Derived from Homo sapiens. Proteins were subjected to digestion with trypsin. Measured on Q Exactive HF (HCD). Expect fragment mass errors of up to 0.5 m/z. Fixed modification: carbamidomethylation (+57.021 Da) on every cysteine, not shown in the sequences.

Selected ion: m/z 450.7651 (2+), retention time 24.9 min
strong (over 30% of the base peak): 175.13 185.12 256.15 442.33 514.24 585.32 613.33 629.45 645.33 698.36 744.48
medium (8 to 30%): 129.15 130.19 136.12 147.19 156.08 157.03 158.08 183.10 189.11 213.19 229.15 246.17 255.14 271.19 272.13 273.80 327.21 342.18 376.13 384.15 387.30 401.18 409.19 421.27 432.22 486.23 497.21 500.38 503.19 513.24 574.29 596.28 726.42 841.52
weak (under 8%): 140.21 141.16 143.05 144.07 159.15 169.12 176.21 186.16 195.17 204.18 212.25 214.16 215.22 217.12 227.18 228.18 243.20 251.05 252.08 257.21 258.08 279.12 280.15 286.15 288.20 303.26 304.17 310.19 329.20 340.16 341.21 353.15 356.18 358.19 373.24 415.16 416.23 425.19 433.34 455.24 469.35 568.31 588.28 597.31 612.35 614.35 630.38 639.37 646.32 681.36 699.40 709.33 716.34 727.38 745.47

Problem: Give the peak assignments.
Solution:
* 175.13 = y1+
* 288.20 = y2+
* 401.18 = y3+
* 514.24 = y4+
* 629.45 = y5+
* 744.48 = y6+
* 272.13 = b2+
* 387.30 = b3+
* 500.38 = b4+
* 613.33 = b5+
* 726.42 = b6+
* 157.03 = y1-H2O+
* 158.08 = y1-NH3+
* 271.19 = y2-NH3+
* 612.35 = y5-NH3+
* 255.14 = b2-NH3+
* 596.28 = b5-NH3+
* 129.15 = a1+
* 597.31 = b5-NH3+ isotope
* 614.35 = b5+ isotope
* 630.38 = y5+ isotope
* 745.47 = y6+ isotope

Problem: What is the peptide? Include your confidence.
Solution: RDDLLLR (very high)

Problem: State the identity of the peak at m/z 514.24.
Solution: The m/z 514.24 peak is y4+, meaning the last 4 residues (LLLR), charge 1+.

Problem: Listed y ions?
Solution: y1, y2, y3, y4, y5 and y6.

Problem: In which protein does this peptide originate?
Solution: Histone-lysine N-methyltransferase ASH1L (ASH1L, Q9NR48), residues 2658 to 2664.

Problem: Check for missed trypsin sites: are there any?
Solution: 1: after R1.